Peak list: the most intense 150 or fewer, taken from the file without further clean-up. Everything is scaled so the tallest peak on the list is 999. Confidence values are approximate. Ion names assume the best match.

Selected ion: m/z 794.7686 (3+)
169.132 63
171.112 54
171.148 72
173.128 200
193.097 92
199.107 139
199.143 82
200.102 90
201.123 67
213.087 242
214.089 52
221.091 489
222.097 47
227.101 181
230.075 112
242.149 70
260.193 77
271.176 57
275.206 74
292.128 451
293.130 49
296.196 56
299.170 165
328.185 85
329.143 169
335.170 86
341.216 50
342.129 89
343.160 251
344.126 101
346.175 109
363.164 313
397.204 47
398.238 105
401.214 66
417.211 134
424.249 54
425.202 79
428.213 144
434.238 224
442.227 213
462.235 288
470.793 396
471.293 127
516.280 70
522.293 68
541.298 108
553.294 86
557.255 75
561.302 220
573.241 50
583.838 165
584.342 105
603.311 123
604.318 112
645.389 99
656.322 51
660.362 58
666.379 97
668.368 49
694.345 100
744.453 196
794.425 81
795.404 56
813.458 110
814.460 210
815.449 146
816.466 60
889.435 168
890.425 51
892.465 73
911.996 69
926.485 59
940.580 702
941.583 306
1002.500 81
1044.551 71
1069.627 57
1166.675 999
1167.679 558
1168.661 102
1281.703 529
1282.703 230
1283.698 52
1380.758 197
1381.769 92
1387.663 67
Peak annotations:
- y2 +KK, 275.21
- y5 +QEI, 645.39
- y6 +V, 744.45
- y8 +PV, 940.58
- y8^2, 470.79
- y9 +E, 1069.63
- y10 +P, 1166.68
- y10^2, 583.84
- y11 +D, 1281.70
- y12 +V, 1380.76
- b2 +YG, 221.09
- b3 +A, 292.13
- b4 +A, 363.16
- b5 +V, 462.24
- b6 +V, 561.30
- b7 +V, 660.36
- b9 +ND, 889.44
- a2, 193.10
- a4, 335.17
- a5, 434.24
- internal AV, 171.11
- internal VV-28, 171.15
- internal PE-28, 199.11
- internal VV, 199.14
- internal GAA, 200.10
- internal DP, 213.09
- internal PE, 227.10
- internal ND, 230.08
- internal AAV, 242.15
- internal PVV, 296.20
- internal GAAV, 299.17
- internal DLV, 328.19
- internal VND, 329.14
- internal AAVV, 341.22
- internal DPE, 342.13
- internal NDL, 343.16
- internal VVND, 428.21
- internal VNDL, 442.23
- internal PEPVV, 522.29
- internal PVVQE, 553.29
- internal PVVQEI, 666.38
- internal DP+i, 214.09
- b2+i, 222.10
- b3+i, 293.13
- y8^2+i, 471.29
- y10^2+i, 584.34
- y8+i, 941.58
- y10+i, 1167.68
- y11+i, 1282.70
- y11+2i, 1283.70
- y12+i, 1381.77
Assignment: YGAAVVVNDLVDPEPVVQEIKK 99%
Modifications: none | Theoretical neutral mass: 2381.2842 Da | Explained intensity: 76% | Species: Aspergillus brasiliensis | Order not shown by the fragments: Y1-G2, N8-D9, P15-V16, Q18-I20

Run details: Sample: Aspergillus brasiliensis CBS 101740. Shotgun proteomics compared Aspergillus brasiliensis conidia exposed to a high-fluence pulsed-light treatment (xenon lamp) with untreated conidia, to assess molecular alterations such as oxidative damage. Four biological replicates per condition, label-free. Sample conditions: strain: CBS 101740; material: conidia; treatment: untreated control; dose: 0 J/cm2. Enzyme: trypsin. Which instrument? Q Exactive HF.